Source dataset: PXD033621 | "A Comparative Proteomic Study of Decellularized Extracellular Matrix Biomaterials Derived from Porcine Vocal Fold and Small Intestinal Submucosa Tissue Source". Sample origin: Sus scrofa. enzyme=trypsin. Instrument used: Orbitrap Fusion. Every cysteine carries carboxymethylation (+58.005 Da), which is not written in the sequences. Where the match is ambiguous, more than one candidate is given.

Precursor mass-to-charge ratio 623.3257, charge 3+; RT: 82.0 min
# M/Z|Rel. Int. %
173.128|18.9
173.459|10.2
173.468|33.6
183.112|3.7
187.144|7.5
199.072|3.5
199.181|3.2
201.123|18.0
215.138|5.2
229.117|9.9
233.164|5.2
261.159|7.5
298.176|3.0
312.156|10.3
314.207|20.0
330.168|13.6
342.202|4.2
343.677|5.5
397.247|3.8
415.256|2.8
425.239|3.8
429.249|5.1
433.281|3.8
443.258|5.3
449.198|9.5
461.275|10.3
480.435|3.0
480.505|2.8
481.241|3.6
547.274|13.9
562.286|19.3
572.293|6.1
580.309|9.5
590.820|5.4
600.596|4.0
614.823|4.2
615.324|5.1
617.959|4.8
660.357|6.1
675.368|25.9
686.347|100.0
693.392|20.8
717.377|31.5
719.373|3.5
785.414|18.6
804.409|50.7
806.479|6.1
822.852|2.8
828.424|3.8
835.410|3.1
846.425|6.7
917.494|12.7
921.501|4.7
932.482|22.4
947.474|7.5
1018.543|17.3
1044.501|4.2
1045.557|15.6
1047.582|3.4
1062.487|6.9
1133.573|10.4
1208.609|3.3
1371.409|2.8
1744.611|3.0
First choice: EHTLVLLDTEGLGDVEK, 99%
Mods: none | Molecular formula: C81H134N20O30 | Precursor mass error: -1.2 ppm | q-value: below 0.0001
Fragment annotation:
* 717.377 = y7
* 693.392 = b6
* 547.274 = y5
* 1133.573 = b10-H2O
* 580.309 = b5
* 947.474 = y9
* 1062.487 = y10
* 846.425 = y8
* 660.357 = y6
* 806.479 = b7
* 921.501 = b8
* 481.241 = b4
* 1208.609 = b11